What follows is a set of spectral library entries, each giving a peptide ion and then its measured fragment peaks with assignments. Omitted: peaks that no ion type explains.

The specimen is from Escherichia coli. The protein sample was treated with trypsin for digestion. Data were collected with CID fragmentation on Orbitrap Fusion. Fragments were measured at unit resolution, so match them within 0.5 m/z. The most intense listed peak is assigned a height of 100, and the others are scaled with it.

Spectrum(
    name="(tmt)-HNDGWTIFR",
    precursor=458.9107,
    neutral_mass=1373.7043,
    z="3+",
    mz=[159.0, 298.7, 322.2, 327.3, 367.2, 420.3, 435.2, 452.9, 471.0, 536.3, 537.3, 653.3, 779.3],
    height=[17, 52, 28, 35, 16, 65, 31, 84, 17, 100, 21, 26, 17],
    label=["imm. W", "b3 2+", "y2", "b4 2+", "b1", "b5 2+", "y3", "p-H2O 3+", "b6 2+", "y4", "y4 isotope", "b4", "y6"]
)
Match confidence: 99%

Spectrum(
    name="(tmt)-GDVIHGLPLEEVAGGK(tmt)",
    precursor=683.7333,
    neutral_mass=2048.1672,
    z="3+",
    mz=[376.4, 404.7, 433.2, 461.4, 490.3, 561.3, 562.3, 564.7, 631.2, 660.3, 695.7, 745.2, 780.9, 808.9, 837.8, 921.6, 922.5, 1128.5],
    height=[22, 14, 18, 15, 53, 48, 24, 13, 34, 14, 39, 100, 71, 20, 16, 32, 18, 16],
    label=["y1 or b5 2+", "b6 2+", "y2", "b7 2+", "y3", "y4", "y4 isotope", "y9 2+", "b10 2+", "y5", "b11 2+", "b12 2+", "b13 2+", "b14 2+", "b15 2+", "b7", "b7 isotope", "y9"]
)
Match confidence: 99%

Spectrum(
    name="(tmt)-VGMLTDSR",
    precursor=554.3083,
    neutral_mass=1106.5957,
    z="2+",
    mz=[245.1, 262.1, 517.3, 545.3, 630.3, 731.4, 779.3, 828.4, 846.4, 847.5, 933.5],
    height=[2, 48, 2, 5, 3, 2, 4, 1, 100, 15, 2],
    label=["y2-NH3", "y2", "b3", "p-H2O 2+", "b4", "b5", "y7", "b6-H2O", "b6", "b6 isotope", "b7"]
)
Match confidence: 99%

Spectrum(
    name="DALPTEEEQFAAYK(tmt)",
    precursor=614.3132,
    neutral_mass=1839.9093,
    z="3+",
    mz=[300.1, 376.3, 377.3, 414.8, 539.3, 543.3, 580.6, 593.4, 610.4, 643.1, 651.9, 681.3, 722.7, 733.5, 762.6, 771.5, 828.5, 1013.4, 1302.6, 1303.7],
    height=[14, 66, 9, 10, 86, 6, 14, 11, 10, 9, 80, 18, 16, 49, 9, 100, 7, 8, 12, 7],
    label=["b3", "y1", "y1 isotope", "y5 2+", "y2", "y7 2+", "b10 2+", "y3-NH3", "y3", "b12-H2O 2+", "b12 2+", "y4", "y10 2+", "b13 2+", "y11-H2O 2+", "y11 2+", "y5", "b9", "b12", "b12 isotope"]
)
Match confidence: 99%

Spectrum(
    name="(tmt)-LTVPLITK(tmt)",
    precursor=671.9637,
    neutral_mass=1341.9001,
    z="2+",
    mz=[315.3, 343.2, 376.3, 426.3, 444.2, 477.3, 515.3, 525.3, 543.5, 590.4, 662.9, 703.4, 753.4, 800.5, 801.7, 866.6, 899.6, 900.6, 967.6, 1000.7, 1001.7],
    height=[4, 9, 6, 3, 17, 13, 9, 12, 43, 6, 9, 3, 7, 100, 17, 7, 9, 2, 4, 25, 3],
    label=["a1", "b1", "y1", "b2-H2O", "b2", "y2", "a3", "b3-H2O", "b3", "y3", "p-H2O 2+", "y4", "b5", "y5", "y5 isotope", "b6", "y6", "y6 isotope", "b7", "y7", "y7 isotope"]
)
Match confidence: 99%